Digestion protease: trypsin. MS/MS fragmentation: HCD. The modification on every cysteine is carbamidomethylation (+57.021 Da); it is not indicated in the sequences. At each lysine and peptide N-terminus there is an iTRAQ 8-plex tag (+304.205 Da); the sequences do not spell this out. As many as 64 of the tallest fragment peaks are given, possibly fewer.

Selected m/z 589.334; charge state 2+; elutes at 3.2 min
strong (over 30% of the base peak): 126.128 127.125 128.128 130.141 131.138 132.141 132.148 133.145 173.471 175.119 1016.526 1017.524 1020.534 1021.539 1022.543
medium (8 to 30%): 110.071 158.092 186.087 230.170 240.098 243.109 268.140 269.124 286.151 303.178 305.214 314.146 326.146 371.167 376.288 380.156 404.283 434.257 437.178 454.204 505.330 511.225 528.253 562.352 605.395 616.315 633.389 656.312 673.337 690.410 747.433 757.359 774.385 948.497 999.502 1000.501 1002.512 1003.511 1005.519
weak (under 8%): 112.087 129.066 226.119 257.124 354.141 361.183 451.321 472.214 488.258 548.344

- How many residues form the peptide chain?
  Residue count: 9.

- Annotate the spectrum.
  * 175.119 = y1
* 303.178 = y2
* 488.258 = y4
* 616.315 = y6
* 673.337 = y7
* 774.385 = y8
* 404.283 = b1
* 505.330 = b2
* 562.352 = b3
* 633.389 = b4
* 690.410 = b5
* 747.433 = b6
* 158.092 = y1-17
* 286.151 = y2-17
* 528.253 = y5-17
* 656.312 = y7-17
* 757.359 = y8-17
* 376.288 = a1
* 605.395 = a4
* 112.087 = Imm-R-17
* 305.214 = tag ion

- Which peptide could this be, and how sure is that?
  * VTGAGGQQR [confident, 99%]

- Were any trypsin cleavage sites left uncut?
  Count: 0.